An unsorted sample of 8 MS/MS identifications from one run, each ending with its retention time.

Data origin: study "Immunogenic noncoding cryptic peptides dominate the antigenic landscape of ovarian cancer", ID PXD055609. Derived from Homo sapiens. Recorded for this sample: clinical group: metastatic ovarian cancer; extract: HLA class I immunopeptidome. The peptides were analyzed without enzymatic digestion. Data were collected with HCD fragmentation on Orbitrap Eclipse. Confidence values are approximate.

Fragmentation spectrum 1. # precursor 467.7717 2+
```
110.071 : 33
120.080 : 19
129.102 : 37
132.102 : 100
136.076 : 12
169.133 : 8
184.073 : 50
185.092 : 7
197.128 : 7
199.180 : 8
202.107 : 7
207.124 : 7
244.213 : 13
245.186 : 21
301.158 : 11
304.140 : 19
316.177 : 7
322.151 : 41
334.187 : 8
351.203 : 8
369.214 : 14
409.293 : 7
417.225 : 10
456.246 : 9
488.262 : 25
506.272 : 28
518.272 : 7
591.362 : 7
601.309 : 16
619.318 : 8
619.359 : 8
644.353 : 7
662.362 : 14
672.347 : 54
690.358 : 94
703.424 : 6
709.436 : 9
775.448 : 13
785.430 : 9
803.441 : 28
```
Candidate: SPHPVTALL
Chance of being right: 99%
Peaks accounted for: 132.102 y1, 245.186 y2, 185.092 b2, 322.151 b3, 518.272 b5, 619.318 b6, 690.358 b7, 803.441 b8, 304.140 b3-H2O, 601.309 b6-H2O, 301.158 b6-H2O++, 672.347 b7-H2O, 785.430 b8-H2O, 662.362 a7, 775.448 a8, 169.133 int(PV-CO), 197.128 int(PV), 334.187 int(HPV), 369.214 int(PVTA), 110.071 imm(H)
Retention time: 58.7 min

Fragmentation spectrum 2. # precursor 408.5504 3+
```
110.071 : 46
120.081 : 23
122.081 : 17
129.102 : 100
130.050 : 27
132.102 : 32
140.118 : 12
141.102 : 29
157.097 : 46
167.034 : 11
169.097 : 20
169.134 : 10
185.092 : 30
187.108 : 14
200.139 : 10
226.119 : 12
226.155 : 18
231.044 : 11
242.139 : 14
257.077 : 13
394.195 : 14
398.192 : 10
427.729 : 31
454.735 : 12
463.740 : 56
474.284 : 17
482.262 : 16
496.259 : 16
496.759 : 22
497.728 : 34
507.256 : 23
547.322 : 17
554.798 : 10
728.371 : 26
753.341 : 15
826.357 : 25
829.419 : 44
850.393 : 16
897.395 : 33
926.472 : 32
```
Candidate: LPSPTESRHSL
Chance of being right: 99%
Peaks accounted for: 132.102 y1, 728.371 y6, 829.419 y7, 926.472 y8, 463.740 y8++, 507.256 y9++, 454.735 y8-H2O++, 110.071 imm(H)
Retention time: 33.5 min

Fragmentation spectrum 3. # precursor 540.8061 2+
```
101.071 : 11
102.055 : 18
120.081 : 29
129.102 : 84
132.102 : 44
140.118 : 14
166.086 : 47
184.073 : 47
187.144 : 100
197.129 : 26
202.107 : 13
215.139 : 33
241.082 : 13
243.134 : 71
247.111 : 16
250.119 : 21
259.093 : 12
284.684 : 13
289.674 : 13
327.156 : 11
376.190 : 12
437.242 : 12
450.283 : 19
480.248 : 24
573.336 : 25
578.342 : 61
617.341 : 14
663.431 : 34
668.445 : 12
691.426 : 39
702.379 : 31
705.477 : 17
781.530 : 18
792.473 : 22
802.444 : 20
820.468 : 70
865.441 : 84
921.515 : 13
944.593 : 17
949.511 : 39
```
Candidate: RPPVQIEEL
Chance of being right: 99%
Peaks accounted for: 132.102 y1, 450.283 b4, 578.342 b5, 289.674 b5++, 691.426 b6, 820.468 b7, 949.511 b8, 243.134 y2-H2O, 663.431 a6, 792.473 a7, 921.515 a8, 101.071 imm(Q), 102.055 imm(E)
Retention time: 60.1 min

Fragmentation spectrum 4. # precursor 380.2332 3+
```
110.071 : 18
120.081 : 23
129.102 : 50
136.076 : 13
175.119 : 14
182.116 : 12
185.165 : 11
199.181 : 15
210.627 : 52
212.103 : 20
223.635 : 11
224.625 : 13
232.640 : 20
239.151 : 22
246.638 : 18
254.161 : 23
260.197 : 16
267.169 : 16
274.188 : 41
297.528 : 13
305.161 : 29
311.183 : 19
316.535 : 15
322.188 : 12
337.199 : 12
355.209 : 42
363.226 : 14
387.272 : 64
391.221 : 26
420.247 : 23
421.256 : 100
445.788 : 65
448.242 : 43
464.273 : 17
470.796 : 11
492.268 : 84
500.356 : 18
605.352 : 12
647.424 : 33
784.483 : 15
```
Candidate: TPRHIIVRF
Chance of being right: 99%
Peaks accounted for: 322.188 y2, 421.256 y3, 647.424 y5, 784.483 y6, 470.796 y7++, 355.209 b3, 492.268 b4, 246.638 b4++, 605.352 b5, 305.161 y2-NH3, 337.199 b3-H2O, 464.273 a4, 391.221 int(PRH), 110.071 imm(H), 120.081 imm(F)
Retention time: 38.1 min

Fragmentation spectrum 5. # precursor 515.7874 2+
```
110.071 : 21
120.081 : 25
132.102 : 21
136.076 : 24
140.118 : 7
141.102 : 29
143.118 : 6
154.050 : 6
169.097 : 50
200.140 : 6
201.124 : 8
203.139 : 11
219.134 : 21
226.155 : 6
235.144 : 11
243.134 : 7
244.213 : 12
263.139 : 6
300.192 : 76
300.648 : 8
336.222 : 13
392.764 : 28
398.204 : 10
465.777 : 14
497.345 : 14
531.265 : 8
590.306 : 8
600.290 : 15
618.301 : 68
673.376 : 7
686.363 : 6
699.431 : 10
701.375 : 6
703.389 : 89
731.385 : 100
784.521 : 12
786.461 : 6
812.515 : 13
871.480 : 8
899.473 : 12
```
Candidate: RYPNSLPAL
Chance of being right: 99%
Peaks accounted for: 132.102 y1, 203.139 y2, 300.192 y3, 531.265 b4, 618.301 b5, 731.385 b6, 899.473 b8, 600.290 b5-H2O, 300.648 b5-H2O++, 590.306 a5, 703.389 a6, 871.480 a8, 141.102 int(PA-CO), 169.097 int(PA), 201.124 int(SL), 136.076 imm(Y)
Retention time: 62.9 min

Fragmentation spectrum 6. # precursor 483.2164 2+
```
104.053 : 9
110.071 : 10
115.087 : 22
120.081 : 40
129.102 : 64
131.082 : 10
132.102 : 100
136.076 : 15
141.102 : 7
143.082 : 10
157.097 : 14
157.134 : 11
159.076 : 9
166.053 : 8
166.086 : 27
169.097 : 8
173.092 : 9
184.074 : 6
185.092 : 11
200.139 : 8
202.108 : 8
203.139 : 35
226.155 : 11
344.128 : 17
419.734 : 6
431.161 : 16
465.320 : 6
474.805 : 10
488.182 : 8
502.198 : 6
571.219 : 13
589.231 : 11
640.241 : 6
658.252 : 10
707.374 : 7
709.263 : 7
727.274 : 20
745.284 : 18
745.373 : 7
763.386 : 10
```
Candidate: SPMDGTSSAL
Chance of being right: 99%
Peaks accounted for: 132.102 y1, 203.139 y2, 185.092 b2, 431.161 b4, 488.182 b5, 589.231 b6, 571.219 b6-H2O, 658.252 b7-H2O, 745.284 b8-H2O, 157.097 a2, 344.128 int(PMD), 502.198 int(PMDGT), 104.053 imm(M)
Retention time: 58.5 min

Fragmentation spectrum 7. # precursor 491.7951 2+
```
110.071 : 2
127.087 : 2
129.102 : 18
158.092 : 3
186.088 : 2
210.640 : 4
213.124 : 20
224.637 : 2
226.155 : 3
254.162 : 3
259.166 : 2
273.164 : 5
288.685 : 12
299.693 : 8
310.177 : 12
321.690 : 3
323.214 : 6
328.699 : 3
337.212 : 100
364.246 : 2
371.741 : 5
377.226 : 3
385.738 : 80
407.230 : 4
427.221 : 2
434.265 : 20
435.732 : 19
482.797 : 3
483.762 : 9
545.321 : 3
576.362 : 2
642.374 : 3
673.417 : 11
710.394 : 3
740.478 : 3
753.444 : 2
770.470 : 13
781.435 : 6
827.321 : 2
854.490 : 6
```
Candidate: KPRPPPPPP
Chance of being right: 99%
Peaks accounted for: 213.124 y2, 310.177 y3, 407.230 y4, 854.490 y8, 226.155 b2, 576.362 b5, 288.685 b5++, 673.417 b6, 337.212 b6++, 770.470 b7, 385.738 b7++, 434.265 b8++, 364.246 b3-H2O, 328.699 b6-NH3++, 753.444 b7-NH3, 377.226 b7-NH3++, 254.162 int(PR), 545.321 int(PRPPP), 642.374 int(PRPPPP)
Retention time: 20.8 min

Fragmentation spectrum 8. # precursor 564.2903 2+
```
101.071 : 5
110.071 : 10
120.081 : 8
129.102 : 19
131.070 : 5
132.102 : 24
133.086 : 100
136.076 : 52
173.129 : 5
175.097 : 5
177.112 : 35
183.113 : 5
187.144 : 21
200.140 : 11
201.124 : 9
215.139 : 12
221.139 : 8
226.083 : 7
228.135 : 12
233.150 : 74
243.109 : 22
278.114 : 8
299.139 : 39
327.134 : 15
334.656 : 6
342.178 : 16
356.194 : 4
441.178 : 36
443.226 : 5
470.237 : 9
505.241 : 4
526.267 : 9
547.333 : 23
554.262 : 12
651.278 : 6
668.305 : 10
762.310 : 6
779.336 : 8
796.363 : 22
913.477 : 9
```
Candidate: YYNINQVTL
Chance of being right: 99%
Peaks accounted for: 132.102 y1, 233.150 y2, 327.134 b2, 441.178 b3, 554.262 b4, 668.305 b5, 796.363 b6, 215.139 y2-H2O, 651.278 b5-NH3, 779.336 b6-NH3, 299.139 a2, 526.267 a4, 173.129 int(VT-CO), 183.113 int(VT-H2O), 200.140 int(NI-CO), 201.124 int(VT), 228.135 int(NI), 243.109 int(NQ), 278.114 int(YN), 342.178 int(NIN), 356.194 int(INQ), 443.226 int(NQVT), 470.237 int(NINQ), 505.241 int(YNIN), 101.071 imm(Q), 136.076 imm(Y)
Retention time: 86.4 min